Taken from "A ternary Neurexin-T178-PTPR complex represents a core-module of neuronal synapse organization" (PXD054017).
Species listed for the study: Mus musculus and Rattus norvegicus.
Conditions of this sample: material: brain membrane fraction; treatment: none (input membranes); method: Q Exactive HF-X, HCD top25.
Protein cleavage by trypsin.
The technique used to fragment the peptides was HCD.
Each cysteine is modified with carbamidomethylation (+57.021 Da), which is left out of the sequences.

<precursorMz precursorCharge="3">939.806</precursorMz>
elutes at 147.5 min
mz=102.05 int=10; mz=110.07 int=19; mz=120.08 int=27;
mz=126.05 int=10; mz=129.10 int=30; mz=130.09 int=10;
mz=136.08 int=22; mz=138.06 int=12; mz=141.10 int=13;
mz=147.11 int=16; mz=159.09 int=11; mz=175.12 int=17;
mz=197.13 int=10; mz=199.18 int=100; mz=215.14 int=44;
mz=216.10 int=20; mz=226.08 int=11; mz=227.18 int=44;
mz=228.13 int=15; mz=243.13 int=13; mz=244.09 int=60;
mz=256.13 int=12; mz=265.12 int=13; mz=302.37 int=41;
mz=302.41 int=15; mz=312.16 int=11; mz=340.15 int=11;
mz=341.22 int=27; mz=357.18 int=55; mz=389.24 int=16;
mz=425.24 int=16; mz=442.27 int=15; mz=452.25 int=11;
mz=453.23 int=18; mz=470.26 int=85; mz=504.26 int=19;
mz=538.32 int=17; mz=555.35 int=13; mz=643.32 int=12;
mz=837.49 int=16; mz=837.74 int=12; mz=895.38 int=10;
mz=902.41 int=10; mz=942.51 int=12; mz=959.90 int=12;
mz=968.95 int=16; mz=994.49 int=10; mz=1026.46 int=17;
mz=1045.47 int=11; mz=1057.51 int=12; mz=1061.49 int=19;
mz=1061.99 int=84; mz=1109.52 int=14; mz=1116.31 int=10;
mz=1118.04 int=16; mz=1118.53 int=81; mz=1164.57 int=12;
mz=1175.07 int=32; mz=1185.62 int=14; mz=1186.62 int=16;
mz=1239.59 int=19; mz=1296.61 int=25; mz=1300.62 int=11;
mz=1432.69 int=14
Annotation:
147.11  y1
389.24  y3
504.26  y4
942.51  y7
1057.51  y8
1185.62  y9
1300.62  y10
1061.49  y17++
1118.04  y18++
227.18  b2
341.22  b3
470.26  b4
129.10  y1-H2O
130.09  y1-NH3
1109.52  y18-NH3++
452.25  b4-H2O
453.23  b4-NH3
199.18  a2
442.27  a4
357.18  internal-LNE
102.05  immonium E
120.08  immonium F
136.08  immonium Y
1186.62  y9 13C
Top hit: LLNEIIADFDELMDKDFYKDLEK (0.99)
Modifications: none
Theoretical neutral mass: 2816.3830 Da
Matched intensity: 43%
Bonds covered: 12 of 22
Residues the ladder does not order: A7-M13, F17-K19, L21-E22